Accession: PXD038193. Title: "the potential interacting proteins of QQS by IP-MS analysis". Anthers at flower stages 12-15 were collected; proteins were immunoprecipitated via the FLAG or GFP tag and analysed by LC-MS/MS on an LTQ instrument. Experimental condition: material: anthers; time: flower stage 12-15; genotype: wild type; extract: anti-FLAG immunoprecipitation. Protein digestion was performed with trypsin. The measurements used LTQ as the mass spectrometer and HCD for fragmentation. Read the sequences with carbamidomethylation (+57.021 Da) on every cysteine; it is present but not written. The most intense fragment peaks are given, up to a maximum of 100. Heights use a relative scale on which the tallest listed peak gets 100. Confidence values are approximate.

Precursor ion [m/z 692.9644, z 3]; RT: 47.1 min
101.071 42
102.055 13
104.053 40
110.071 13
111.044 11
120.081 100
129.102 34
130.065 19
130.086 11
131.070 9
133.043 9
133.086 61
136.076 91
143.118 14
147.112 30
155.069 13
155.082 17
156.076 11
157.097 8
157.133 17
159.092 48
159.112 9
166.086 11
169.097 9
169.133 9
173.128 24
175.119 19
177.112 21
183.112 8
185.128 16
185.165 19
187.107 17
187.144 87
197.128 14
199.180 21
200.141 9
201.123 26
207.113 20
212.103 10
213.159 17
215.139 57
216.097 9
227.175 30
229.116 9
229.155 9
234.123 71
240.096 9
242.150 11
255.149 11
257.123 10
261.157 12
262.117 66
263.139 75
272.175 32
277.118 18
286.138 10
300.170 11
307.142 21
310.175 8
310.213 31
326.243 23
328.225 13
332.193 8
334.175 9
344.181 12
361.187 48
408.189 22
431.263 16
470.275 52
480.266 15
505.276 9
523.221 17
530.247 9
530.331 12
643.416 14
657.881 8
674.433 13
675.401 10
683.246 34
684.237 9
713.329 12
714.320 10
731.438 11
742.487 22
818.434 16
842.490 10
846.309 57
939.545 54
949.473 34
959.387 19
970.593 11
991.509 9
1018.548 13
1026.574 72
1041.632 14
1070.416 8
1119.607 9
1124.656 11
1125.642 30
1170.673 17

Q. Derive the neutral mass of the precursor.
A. The expression (m/z − 1.00728) × 3 evaluates to 2075.871 Da.

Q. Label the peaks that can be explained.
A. y1 +K = 147.112; y2 +C = 307.142; y3 +T = 408.189; y4 +D = 523.221; y5 +C = 683.246; y6 +Y = 846.309; y7 +L = 959.387; b2 +WL = 300.170; y1-18 = 129.102; y1-17 = 130.086; y8-17 = 1070.416; b6-18 = 713.329; a2 = 272.175; Imm-Q = 101.071; Imm-E = 102.055; Imm-M = 104.053; Imm-C(cam) = 133.043; Imm-Y = 136.076; Imm-W = 159.092

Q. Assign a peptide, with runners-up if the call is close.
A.
- WLSENTMQQLYCDTCK (prob. 0.99)

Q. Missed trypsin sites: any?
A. Missed sites: 0.

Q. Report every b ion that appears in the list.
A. b2.

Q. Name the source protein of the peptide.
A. Methionine--tRNA ligase, cytoplasmic (At4g13780, Q9SVN5), residues 131 to 146; the same sequence is also encoded elsewhere (other genes: 4).

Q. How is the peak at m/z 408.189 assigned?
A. m/z 408.189 is assigned as y3, that is, the last 3 residues (TCK), charge 1+.